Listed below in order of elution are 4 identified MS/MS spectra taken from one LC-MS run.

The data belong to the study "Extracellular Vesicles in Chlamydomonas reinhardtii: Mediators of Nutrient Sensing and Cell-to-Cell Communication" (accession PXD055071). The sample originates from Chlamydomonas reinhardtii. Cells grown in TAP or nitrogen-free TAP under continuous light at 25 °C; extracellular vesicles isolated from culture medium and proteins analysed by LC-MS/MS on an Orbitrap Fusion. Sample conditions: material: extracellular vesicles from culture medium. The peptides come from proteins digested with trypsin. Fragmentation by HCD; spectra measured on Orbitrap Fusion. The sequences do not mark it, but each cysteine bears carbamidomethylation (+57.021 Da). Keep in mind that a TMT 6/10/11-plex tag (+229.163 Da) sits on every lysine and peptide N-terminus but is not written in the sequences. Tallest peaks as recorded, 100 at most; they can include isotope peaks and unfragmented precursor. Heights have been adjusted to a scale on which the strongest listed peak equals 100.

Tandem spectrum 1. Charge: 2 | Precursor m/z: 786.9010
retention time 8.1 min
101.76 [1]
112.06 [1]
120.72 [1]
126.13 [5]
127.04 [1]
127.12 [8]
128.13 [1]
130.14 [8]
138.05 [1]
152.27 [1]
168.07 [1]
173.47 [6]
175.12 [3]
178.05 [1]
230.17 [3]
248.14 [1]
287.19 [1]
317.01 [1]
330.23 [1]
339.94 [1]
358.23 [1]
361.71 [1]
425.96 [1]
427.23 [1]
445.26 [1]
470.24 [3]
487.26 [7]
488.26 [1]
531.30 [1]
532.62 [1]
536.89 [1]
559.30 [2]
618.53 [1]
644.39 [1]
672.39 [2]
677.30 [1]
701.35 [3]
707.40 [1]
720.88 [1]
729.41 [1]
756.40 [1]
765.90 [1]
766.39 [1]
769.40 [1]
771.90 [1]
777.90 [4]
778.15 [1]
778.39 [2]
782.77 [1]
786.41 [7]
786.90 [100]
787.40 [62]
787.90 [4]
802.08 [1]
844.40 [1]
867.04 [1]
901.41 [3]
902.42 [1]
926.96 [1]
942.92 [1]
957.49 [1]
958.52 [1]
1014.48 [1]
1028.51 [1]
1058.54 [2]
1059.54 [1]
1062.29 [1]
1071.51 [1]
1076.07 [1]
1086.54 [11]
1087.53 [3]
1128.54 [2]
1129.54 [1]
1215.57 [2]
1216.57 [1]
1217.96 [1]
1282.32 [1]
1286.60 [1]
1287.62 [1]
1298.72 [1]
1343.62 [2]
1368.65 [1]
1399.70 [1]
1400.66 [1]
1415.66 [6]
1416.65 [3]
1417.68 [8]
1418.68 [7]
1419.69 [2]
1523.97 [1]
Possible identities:
* GASGGLGGGGGEPGSAR | 99%
Identified fragments:
reporter	126.13
reporter	127.12
reporter	128.13
reporter	130.14
y1	175.12
whole tag	230.17
b1	287.19
a2	330.23
b2	358.23
b3	445.26
y5-17	470.24
y5	487.26
b5	559.30
a6	644.39
b6	672.39
b7	729.41
precursor-18^2	777.90
precursor-18^2 13C	778.39
precursor^2	786.90
precursor^2 13C	787.40
precursor^2 13C2	787.90
y10	844.40
y11	901.41
y11 13C	902.42
b11	957.49
y12	1014.48
a12	1058.54
a12 13C	1059.54
y13	1071.51
b12	1086.54
y14	1128.54
y14 13C	1129.54
y15	1215.57
y15 13C	1216.57
y16	1286.60

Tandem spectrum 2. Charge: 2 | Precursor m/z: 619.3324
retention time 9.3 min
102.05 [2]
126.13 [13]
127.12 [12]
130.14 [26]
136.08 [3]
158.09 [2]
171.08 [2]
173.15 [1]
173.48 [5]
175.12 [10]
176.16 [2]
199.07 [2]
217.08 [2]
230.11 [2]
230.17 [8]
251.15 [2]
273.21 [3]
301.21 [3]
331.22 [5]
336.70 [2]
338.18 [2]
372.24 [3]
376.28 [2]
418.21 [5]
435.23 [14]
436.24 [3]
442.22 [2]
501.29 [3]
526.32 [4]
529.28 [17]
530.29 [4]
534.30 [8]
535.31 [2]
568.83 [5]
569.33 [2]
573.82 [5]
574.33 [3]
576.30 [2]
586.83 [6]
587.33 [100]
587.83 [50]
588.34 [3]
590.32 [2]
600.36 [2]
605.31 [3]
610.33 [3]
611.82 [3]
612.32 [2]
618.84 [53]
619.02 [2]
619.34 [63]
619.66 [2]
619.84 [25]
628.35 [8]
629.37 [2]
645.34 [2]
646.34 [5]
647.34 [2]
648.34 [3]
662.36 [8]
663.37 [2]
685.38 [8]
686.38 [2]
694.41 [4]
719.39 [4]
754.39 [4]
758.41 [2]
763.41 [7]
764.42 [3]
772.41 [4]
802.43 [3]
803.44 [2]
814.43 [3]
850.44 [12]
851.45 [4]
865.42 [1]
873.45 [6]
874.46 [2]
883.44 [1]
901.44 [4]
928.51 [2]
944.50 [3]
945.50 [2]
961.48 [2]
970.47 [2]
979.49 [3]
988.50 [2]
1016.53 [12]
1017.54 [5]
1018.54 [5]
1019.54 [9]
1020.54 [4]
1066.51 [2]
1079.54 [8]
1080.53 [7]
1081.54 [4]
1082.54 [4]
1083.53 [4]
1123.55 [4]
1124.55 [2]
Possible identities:
* AAM[Oxidation]APAYAAR | 90%
Identified fragments:
reporter	126.13
reporter	127.12
reporter	130.14
immonium Y	136.08
y1-17	158.09
y1	175.12
whole tag	230.17
a1	273.21
b1	301.21
b2	372.24
b4-64	526.32
precursor-64^2	587.33
precursor-64^2 13C	587.83
precursor-64^2 13C2	588.34
b4	590.32
precursor-18^2	610.33
precursor^2	619.34
precursor^2 13C	619.84
y6	648.34
b6-64	694.41
y7	719.39
b6	758.41
y8-64	802.43
b8-64	928.51

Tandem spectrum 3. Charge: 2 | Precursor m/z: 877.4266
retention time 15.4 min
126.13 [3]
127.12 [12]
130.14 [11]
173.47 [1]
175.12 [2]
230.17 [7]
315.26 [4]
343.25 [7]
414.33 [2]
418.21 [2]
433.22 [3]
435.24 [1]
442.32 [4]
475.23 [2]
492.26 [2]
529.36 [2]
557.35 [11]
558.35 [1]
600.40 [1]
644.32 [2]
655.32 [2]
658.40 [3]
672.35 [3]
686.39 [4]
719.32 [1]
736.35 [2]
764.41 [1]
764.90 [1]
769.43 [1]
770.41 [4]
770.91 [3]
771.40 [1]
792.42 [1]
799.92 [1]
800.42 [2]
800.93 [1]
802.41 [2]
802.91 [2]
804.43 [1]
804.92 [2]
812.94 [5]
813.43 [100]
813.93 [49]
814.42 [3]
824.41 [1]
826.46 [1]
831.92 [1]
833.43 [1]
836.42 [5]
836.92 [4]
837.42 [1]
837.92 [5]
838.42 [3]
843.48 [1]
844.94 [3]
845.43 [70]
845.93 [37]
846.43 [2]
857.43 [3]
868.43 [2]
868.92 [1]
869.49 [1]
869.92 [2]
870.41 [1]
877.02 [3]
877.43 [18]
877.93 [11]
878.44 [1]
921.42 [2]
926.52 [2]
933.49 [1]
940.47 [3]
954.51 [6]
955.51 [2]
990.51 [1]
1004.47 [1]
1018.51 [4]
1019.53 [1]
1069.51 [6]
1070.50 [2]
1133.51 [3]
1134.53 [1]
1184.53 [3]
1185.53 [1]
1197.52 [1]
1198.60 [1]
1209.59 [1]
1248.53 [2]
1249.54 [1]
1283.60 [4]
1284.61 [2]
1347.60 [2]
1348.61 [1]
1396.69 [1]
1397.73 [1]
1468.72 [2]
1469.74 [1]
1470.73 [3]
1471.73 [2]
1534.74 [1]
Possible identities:
* LVDEM[Oxidation]GQPM[Oxidation]GPYR | 99%
Identified fragments:
reporter	126.13
reporter	127.12
reporter	130.14
y1	175.12
whole tag	230.17
a1	315.26
b1	343.25
a2	414.33
y3-17	418.21
y3	435.24
b2	442.32
y4-17	475.23
y4	492.26
a3	529.36
b3	557.35
b3 13C	558.35
a4	658.40
y6-64	672.35
b4	686.39
y6-17	719.32
y6	736.35
b5-64	769.43
b5	833.43
precursor-64^2	845.43
precursor-64^2 13C	845.93
precursor-64^2 13C2	846.43
y8-64	857.43
precursor-18^2	868.43
precursor-18^2 13C	868.92
precursor^2	877.43
precursor^2 13C	877.93
precursor^2 13C2	878.44
y8	921.42
b7-64	954.51
b7-64 13C	955.51
a7	990.51
y9-64	1004.47
b7	1018.51
y10-64	1133.51
b9-64	1198.60
y11-64	1248.53
y11-64 13C	1249.54
y12-64	1347.60
y12-64 13C	1348.61

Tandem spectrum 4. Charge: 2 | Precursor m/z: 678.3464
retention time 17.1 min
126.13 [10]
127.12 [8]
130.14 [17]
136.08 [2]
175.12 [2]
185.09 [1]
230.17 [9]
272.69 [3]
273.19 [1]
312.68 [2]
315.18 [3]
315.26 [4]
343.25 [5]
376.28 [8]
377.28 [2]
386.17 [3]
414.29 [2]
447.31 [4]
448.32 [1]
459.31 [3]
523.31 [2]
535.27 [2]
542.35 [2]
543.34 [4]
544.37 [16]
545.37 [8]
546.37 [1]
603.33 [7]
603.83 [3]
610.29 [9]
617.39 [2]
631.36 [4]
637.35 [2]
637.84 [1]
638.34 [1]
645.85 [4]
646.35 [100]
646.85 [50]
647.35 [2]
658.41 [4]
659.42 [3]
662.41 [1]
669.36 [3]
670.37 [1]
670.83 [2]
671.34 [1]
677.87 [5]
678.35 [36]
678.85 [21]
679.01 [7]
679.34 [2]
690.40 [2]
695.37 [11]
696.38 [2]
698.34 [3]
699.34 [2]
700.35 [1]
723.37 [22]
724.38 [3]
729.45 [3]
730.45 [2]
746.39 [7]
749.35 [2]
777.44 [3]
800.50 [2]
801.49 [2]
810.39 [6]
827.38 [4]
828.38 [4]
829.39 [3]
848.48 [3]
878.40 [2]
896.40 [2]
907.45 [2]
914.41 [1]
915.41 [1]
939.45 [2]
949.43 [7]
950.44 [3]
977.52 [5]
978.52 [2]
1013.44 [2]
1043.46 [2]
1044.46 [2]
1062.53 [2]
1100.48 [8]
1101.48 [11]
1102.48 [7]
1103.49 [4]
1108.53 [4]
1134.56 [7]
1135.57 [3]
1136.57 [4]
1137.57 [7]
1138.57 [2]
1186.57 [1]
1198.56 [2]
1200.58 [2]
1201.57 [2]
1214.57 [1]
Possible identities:
* IAEFSAEM[Oxidation]GR | 90%
Identified fragments:
reporter	126.13
reporter	127.12
reporter	130.14
y1	175.12
whole tag	230.17
y3-64	315.18
a1	315.26
b1	343.25
b2	414.29
b3	543.34
precursor-64^2	646.35
precursor-64^2 13C	646.85
precursor-64^2 13C2	647.35
a4	662.41
precursor^2	678.35
precursor^2 13C	678.85
precursor^2 13C2	679.34
b4	690.40
b5	777.44
b6	848.48
y8-64	878.40
y9-64	949.43
y9-64 13C	950.44
b7	977.52
b7 13C	978.52
y9	1013.44